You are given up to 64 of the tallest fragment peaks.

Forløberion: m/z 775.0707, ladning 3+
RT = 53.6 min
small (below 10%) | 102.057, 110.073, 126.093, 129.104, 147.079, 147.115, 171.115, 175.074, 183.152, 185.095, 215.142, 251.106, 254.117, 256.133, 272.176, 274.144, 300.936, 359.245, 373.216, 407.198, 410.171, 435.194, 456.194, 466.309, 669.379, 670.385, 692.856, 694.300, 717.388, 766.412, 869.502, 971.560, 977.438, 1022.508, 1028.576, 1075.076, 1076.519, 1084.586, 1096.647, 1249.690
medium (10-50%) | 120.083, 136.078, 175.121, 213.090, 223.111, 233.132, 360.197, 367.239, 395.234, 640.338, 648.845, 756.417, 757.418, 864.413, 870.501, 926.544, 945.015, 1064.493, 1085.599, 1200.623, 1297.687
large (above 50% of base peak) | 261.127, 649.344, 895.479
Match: SSPYVPGWDTHGLPIEQQLAK, 0.90
Molecular formula: C106H159N27O32 | Monoisotopic mass: 2322.1644 Da | Precursor mass error: +11.1 ppm | Explained intensity: 31% | Bond coverage: 6 of 20 | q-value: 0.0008 | Species: Brochothrix thermosphacta | Measured neutral mass: 2322.190 Da | Peptide ends: one end was not made by the enzyme | Residues the ladder does not order: P3-Y4, P6-H11, G12-L13, P14-A20
Peak annotations: 102.06 immonium E | 110.07 immonium H | 129.10 y1-H2O | 136.08 immonium Y | 147.08 a2 | 147.12 y1 | 175.07 b2 | 254.12 b3-H2O | 360.20 int PYV | 407.20 a4 | 435.19 b4 | 456.19 int PGWD | 895.48 y16^2 | 926.54 y8 | 945.02 y17^2 | 1075.08 y19^2 | 1096.65 y10

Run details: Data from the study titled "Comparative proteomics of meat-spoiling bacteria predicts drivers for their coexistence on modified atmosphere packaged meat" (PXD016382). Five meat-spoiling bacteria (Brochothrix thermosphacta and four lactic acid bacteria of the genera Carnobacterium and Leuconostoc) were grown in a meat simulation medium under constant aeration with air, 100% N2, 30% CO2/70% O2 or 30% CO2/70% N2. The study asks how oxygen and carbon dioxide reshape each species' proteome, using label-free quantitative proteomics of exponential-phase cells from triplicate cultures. Conditions of this sample: material: bacterial cells; medium: meat simulation medium; time: exponential growth phase. The peptides result from digestion with trypsin. Peptides were fragmented with HCD and the spectra were recorded on Q Exactive HF-X.